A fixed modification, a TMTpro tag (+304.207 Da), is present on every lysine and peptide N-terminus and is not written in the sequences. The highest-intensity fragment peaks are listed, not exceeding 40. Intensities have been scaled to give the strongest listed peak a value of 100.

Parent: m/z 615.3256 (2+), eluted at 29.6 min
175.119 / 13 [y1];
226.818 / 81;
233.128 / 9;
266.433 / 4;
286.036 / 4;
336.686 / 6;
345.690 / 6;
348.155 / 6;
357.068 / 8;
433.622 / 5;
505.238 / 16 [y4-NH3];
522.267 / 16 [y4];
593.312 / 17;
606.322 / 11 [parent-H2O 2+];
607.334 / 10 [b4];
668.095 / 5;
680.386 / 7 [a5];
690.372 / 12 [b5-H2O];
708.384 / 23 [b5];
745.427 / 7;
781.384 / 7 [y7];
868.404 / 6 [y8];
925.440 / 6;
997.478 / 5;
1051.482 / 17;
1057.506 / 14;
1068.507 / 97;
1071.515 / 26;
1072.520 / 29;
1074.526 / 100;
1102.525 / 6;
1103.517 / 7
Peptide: GSGTTPYSR
Confidence: almost certain, 99%
Chemical formula: C46[13C]7H85N13[15N]2O18; Calculated monoisotopic mass: 1228.6373 Da; Mass error: -0.5 ppm; Bond coverage: 5 of 8; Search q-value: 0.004; Organism: Bdellovibrio bacteriovorus; Observed mass: 1228.637 Da

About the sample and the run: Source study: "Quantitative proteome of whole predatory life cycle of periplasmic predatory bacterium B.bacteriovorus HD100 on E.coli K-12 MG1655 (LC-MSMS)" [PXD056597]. The sample analysed here came from Bdellovibrio bacteriovorus HD100. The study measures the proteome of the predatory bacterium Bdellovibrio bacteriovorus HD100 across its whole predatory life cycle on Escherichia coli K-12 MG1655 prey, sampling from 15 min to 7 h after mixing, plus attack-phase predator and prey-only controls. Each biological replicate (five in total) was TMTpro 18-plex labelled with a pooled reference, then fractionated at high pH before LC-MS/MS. The digesting enzyme was trypsin. The data come from Orbitrap Fusion Lumos.